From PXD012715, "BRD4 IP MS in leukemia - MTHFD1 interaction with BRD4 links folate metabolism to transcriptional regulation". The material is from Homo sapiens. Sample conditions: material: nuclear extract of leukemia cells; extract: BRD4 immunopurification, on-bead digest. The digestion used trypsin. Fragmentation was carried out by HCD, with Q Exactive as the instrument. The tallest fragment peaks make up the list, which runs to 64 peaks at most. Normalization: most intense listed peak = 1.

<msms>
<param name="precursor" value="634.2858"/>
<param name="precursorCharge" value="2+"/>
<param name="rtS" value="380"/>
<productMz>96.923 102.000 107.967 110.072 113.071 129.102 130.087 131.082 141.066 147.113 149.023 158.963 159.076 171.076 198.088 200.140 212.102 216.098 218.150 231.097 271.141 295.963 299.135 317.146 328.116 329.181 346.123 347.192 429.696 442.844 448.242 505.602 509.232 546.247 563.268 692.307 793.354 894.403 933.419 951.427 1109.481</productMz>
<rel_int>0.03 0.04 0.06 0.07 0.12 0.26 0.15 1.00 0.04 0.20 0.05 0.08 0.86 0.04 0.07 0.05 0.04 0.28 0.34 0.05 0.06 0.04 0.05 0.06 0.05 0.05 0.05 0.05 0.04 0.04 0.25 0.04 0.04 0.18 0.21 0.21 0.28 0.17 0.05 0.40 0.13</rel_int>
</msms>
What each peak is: 147.113 -> y1, 218.150 -> y2, 347.192 -> y3, 448.242 -> y4, 563.268 -> y5, 692.307 -> y6, 793.354 -> y7, 894.403 -> y8, 951.427 -> y9, 159.076 -> b2, 216.098 -> b3, 317.146 -> b4, 129.102 -> y1-H2O, 130.087 -> y1-NH3, 200.140 -> y2-H2O, 329.181 -> y3-H2O, 546.247 -> y5-NH3, 933.419 -> y9-H2O, 141.066 -> b2-H2O, 198.088 -> b3-H2O, 299.135 -> b4-H2O, 131.082 -> a2, 231.097 -> TE internal, 328.116 -> TED-H2O internal, 346.123 -> TED internal
Candidate: SAGTGTTEDTEAK
Reliability: 99%
PTMs: none
Theoretical neutral mass: 1266.5576 Da
Bond coverage: 11 of 12
Source protein: SAP domain-containing ribonucleoprotein (SARNP, P82979)
Location: 187-199
Taxon: Homo sapiens
Neutral mass: 1266.557 Da
Stretches of unproven order: S1-A2